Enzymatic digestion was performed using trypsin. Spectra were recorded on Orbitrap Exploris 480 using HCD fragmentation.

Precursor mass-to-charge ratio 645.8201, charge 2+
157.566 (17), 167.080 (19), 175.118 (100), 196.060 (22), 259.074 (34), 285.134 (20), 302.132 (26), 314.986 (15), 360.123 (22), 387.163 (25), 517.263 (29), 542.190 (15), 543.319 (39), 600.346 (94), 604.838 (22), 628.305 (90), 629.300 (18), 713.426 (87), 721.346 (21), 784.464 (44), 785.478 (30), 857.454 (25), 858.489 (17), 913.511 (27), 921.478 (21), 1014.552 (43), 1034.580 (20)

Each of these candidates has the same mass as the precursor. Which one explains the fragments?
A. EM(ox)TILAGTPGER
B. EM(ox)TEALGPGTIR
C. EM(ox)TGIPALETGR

Answer B: EM(ox)TEALGPGTIR.

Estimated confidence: firm, 99%
What each peak is:
175.118	y(1)
543.319	y(5)
600.346	y(6)
713.426	y(7)
784.464	y(8)
913.511	y(9)
1014.552	y(10)
259.074	b(2)-H2O
360.123	b(3)-H2O
302.132	int(TEA)